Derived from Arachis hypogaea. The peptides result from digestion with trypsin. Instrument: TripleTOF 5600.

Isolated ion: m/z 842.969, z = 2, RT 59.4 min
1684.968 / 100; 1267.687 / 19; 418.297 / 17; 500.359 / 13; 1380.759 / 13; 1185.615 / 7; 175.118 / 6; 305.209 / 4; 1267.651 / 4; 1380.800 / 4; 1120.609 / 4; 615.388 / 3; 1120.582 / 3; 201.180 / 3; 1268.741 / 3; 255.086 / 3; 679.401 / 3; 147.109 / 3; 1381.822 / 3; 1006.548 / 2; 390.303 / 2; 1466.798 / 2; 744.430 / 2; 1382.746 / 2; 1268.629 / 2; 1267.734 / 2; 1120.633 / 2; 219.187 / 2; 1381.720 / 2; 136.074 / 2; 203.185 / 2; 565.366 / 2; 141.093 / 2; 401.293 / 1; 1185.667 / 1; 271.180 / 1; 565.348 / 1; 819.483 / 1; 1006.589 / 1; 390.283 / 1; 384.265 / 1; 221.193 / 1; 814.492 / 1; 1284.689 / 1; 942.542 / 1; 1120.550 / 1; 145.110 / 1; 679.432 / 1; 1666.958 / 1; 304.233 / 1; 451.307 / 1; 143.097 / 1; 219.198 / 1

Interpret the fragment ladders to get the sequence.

With m/z 842.969 and charge 2+, the precursor has a neutral mass of 1683.923 Da.

y ladder as read from the C-terminus, with water plus a proton (19.018) as the base:
y1 175.118: +156.100 = R
y3 401.293: +226.175 = tentatively L/I + L/I
y4 500.359: +99.066 = V
y5 615.388: +115.029 = D
y6 744.430: +129.042 = E
y8 1006.548: +262.118 = perhaps V + Y (order unknown)
y9 1120.609: +114.061 = N
Going from the last y ion to the whole peptide (MH+): 564.32 = perhaps L/I + M(+15.99), or P + Y, after taking off the terminal +304.21 (order unknown)

The b ladder begins at 1.007 (a proton) and is read from the N-terminus:
b1 418.297: +417.290 = L/I with the terminal +304.21
b2 565.366: +147.069 = F
b3 679.401: +114.035 = N
b? 1185.615: +506.214 = unidentified residues
b? 1284.689: +99.074 = V
Difference between MH+ less water and the last b ion: 382.23 = unidentified residues

Reading, N- to C-terminus: (itraq8)-LFN<gap 262.118>EDV<gap 226.175>R (unresolved stretches are given as masses). Leu and Ile weigh the same, so both are written L.

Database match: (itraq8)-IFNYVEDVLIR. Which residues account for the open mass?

The gap of 262.118 is YV, calculated 262.132.
The gap of 226.175 is LI, calculated 226.168.
Its calculated mass is 1683.950 Da, and the precursor gives 1683.923.

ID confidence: 99%
Assignments: [(1684.968, "prec"), (418.297, "b1"), (500.359, "y4"), (1380.759, "b9-NH3"), (1185.615, "b7"), (175.118, "y1"), (1267.651, "y10"), (1120.609, "y9"), (615.388, "y5"), (679.401, "b3"), (1006.548, "y8"), (390.303, "a1"), (744.430, "y6"), (136.074, "Y immonium"), (565.366, "b2"), (401.293, "y3"), (271.180, "y2-NH3"), (384.265, "y3-NH3"), (1284.689, "b8")]